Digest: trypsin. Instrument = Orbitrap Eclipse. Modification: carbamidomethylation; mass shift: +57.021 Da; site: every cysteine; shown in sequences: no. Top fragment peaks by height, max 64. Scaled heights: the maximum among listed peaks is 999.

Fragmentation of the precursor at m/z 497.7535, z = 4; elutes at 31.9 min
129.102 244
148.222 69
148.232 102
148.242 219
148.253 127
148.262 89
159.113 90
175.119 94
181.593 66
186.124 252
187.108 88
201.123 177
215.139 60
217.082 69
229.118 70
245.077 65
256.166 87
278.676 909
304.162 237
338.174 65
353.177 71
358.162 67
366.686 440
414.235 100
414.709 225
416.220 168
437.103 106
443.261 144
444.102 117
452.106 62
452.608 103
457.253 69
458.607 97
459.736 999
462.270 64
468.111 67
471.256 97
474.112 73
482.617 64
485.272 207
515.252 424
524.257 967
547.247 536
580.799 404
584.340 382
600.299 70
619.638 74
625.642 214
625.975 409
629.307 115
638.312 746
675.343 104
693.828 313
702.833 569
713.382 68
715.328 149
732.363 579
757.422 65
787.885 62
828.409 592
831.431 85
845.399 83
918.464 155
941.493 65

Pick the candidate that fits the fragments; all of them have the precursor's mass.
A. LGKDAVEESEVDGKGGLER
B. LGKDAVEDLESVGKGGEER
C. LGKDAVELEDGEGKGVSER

B
b and y ions with a match: 13 for A, 26 for B and 13 for C.

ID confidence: 99%
What each peak is: 159.11 -> int SV-CO, 175.12 -> y1+, 186.12 -> int GK, 187.11 -> int SV, 201.12 -> int VE-CO, 217.08 -> int ES, 229.12 -> int VE, 245.08 -> int ED, 304.16 -> y2+, 338.17 -> y6++, 358.16 -> int EDL, 366.69 -> y7++, 414.24 -> b4+, 414.71 -> b8++, 416.22 -> y8++, 459.74 -> y9++, 471.26 -> b9++, 485.27 -> b5+, 515.25 -> y10-H2O++, 524.26 -> y10++, 547.25 -> y5+, 580.80 -> y11++, 584.34 -> b6+, 625.64 -> y18+++, 625.98 -> y18+++ isotope, 629.31 -> y12-H2O++, 638.31 -> y12++, 675.34 -> y6+, 693.83 -> y13-H2O++, 702.83 -> y13++, 713.38 -> b7+, 732.36 -> y7+, 787.89 -> y15++, 828.41 -> b8+, 831.43 -> y8+, 845.40 -> y16++, 918.46 -> y9+, 941.49 -> b9+